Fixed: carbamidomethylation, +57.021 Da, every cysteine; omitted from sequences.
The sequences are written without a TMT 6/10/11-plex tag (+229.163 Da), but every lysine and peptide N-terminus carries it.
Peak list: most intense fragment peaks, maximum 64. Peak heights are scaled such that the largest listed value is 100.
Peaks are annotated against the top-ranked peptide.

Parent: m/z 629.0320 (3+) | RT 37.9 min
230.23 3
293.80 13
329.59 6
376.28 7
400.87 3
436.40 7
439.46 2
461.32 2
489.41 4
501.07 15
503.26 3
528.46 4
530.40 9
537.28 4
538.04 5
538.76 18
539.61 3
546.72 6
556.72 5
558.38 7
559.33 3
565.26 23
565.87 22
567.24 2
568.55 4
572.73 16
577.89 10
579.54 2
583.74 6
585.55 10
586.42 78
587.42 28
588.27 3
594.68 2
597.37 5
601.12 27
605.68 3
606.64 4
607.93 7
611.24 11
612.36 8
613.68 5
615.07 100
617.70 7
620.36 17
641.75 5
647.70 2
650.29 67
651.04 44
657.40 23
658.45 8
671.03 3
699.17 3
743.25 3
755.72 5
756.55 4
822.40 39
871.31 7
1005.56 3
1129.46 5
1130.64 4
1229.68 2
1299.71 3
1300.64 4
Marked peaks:
- 376.28: y(1)
- 489.41: y(2)
- 586.42: y(3)
- 293.80: y(3)^2+
- 657.40: y(4)
- 558.38: b(3)
- 400.87: b(7)^2+
- 436.40: b(8)^2+
- 501.07: b(9)^2+
- 1129.46: b(10)
- 565.26: b(10)^2+
- 615.07: b(11)^2+
- 1299.71: b(12)
- 650.29: b(12)^2+
- 530.40: a(3)
- 559.33: b(3) 13C
- 587.42: y(3) 13C
- 1130.64: b(10) 13C
Leading candidate: SQLAGGGAEEVAPLK
Estimated probability: 0.99
Also possible: n/a
PTMs: only the fixed ones
Mass error: +1.0 ppm
Matched intensity: 52%
Bond coverage: 9 of 14
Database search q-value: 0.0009
From protein: Protein KHNYN (Khnyn, Q80U38)
Protein positions: 285-299
Organism: Mus musculus
Measured neutral mass: 1884.074 Da
Order not shown by the fragments: S1-L3, A4-G7

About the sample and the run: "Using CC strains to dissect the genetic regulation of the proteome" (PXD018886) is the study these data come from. The sample comes from Mus musculus. The sample: material: liver; strain: Collaborative Cross inbred strains (mixed); mixed: 10 Collaborative Cross mice of both sexes plus pooled reference channel. The protease used was trypsin. For these measurements the instrument was Orbitrap Fusion Lumos and fragmentation was done by CID. The fragment scans are low resolution (about ±0.5 m/z).